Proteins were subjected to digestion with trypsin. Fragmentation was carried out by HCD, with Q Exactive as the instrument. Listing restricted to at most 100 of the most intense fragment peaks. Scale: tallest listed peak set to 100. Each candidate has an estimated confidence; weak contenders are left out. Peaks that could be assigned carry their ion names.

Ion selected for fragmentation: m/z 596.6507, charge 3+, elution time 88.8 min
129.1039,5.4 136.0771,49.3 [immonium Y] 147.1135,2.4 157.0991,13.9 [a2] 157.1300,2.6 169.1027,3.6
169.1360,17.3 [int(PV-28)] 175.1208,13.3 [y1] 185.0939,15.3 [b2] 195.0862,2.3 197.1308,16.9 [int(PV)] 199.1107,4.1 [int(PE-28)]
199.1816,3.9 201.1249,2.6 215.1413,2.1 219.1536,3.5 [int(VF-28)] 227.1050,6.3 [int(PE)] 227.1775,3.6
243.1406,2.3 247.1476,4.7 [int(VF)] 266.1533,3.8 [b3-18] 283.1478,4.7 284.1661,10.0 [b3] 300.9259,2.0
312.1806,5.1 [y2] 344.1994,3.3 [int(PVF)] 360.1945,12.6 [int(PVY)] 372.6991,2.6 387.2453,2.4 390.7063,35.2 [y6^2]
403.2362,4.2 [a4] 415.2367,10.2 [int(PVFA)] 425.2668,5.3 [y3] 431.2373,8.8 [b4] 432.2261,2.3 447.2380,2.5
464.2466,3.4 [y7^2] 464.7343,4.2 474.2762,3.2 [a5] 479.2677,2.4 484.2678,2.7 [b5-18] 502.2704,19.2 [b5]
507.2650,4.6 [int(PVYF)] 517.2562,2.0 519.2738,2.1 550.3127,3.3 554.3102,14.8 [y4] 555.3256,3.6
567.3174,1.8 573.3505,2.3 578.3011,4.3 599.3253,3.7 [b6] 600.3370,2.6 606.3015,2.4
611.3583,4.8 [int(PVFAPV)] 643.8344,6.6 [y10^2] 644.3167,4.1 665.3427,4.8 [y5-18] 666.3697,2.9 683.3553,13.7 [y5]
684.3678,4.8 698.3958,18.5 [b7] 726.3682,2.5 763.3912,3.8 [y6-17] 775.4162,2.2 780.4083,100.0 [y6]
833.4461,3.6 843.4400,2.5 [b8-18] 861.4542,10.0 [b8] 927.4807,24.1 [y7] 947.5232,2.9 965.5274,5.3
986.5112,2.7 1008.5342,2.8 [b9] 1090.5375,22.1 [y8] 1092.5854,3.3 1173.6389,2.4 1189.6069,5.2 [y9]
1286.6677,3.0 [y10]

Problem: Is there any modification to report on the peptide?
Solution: No, none to report.

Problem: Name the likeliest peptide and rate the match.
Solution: SPVFAPVYFPEELHR
Confidence: 98%
Other contenders: n/a

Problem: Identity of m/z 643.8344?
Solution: The peak at m/z 643.8344 comes from y10^2, that is, the last 10 residues (PVYFPEELHR), charge 2+.